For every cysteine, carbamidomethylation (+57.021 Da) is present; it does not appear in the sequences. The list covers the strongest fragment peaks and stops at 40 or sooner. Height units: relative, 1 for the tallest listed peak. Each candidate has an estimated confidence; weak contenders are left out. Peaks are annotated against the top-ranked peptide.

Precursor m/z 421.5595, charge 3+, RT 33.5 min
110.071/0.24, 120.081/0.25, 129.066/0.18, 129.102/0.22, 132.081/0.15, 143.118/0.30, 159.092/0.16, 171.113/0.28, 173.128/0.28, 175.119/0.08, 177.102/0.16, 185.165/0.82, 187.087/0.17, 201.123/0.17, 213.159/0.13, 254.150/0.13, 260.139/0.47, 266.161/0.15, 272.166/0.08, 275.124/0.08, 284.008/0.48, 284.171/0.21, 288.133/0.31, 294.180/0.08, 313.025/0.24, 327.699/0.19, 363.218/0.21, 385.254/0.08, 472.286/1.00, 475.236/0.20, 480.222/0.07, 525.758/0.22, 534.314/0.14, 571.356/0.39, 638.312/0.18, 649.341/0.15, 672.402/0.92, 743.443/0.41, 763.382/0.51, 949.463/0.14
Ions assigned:
- 284.171: y2 +HK
- 534.314: y4 +IH
- 649.341: y5 +D
- 763.382: y6 +N
- 949.463: y7 +W
- 475.236: y7^2+
- 525.758: y8^2+ +T
- 213.159: b2 +VI
- 129.102: y1-18
- 266.161: y2-18
- 185.165: a2
- 480.222: int NDIH
- 110.071: Imm-H
- 159.092: Imm-W
Best hit: VITWNDIHHK 0.99
Mods: none | Chemical formula: C58H87N17O15 | Precursor error: -0.1 ppm | Explained intensity: 32%

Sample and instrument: Sample origin: Homo sapiens. Fragmentation used: HCD.